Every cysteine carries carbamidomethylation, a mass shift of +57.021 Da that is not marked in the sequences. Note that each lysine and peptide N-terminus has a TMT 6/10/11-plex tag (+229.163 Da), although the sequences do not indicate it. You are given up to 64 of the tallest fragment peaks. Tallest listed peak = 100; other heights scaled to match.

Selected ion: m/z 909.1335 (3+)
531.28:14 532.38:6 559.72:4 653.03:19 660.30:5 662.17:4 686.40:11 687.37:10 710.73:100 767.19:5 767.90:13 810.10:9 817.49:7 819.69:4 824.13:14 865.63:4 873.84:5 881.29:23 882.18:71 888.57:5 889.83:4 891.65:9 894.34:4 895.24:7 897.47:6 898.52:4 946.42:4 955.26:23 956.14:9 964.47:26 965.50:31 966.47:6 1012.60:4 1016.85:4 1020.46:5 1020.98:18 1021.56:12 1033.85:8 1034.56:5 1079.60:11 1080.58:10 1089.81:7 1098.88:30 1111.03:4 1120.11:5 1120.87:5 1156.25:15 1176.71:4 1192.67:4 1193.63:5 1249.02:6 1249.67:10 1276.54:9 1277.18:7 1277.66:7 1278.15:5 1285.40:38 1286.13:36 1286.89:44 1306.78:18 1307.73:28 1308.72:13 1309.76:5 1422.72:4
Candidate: WDETKGEDNIDFMPTILSR
Confidence: 99%
Also possible: none close
Modified residues: only the fixed ones; Formula: C115[13C]8H191N27[15N]2O38S; Precursor mass error: -1.8 ppm; Share of listed intensity explained: 26%; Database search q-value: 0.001; Organism: Mus musculus; Measured neutral mass: 2724.379 Da
Explained peaks:
531.28 14 b2+
532.38 6 b2+ isotope
559.72 4 ?
653.03 19 b7++
660.30 5 b3+
662.17 4 ?
686.40 11 y6+
687.37 10 ?
710.73 100 ?
767.19 5 ?
767.90 13 ?
810.10 9 ?
817.49 7 y7+
819.69 4 ?
824.13 14 b10++
865.63 4 ?
873.84 5 ?
881.29 23 b11++
882.18 71 ?
888.57 5 ?
889.83 4 ?
891.65 9 ?
894.34 4 ?
895.24 7 ?
897.47 6 ?
898.52 4 ?
946.42 4 ?
955.26 23 b12++
956.14 9 ?
964.47 26 y8+
965.50 31 ?
966.47 6 ?
1012.60 4 ?
1016.85 4 ?
1020.46 5 ?
1020.98 18 b13++
1021.56 12 ?
1033.85 8 y16++
1034.56 5 ?
1079.60 11 y9+
1080.58 10 ?
1089.81 7 ?
1098.88 30 ?
1111.03 4 ?
1120.11 5 ?
1120.87 5 ?
1156.25 15 ?
1176.71 4 ?
1192.67 4 y10+
1193.63 5 ?
1249.02 6 ?
1249.67 10 ?
1276.54 9 b18++
1277.18 7 ?
1277.66 7 ?
1278.15 5 ?
1285.40 38 ?
1286.13 36 ?
1286.89 44 ?
1306.78 18 y11+
1307.73 28 ?
1308.72 13 ?
1309.76 5 ?
1422.72 4 ?

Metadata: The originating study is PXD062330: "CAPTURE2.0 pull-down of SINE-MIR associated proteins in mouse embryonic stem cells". The sample under study is from Mus musculus. The study asks which proteins associate with MIR (a SINE transposable element family) in mouse embryonic stem cells. Cell lines expressing biotinylated dCas9 with MIR-targeting sgRNAs were used for CAPTURE2.0 biotin pull-down, and the captured proteins were quantified by TMT-labelled mass spectrometry, with the conditions multiplexed in one run. Sample conditions: strain: embryonic stem cells; material: cells; extract: CAPTURE2.0 biotin pull-down (biotinylated dCas9 with MIR-targeting sgRNAs). enzyme=trypsin. Measured on Orbitrap Eclipse (CID). Fragment masses are of low resolution, good to about 0.5 m/z.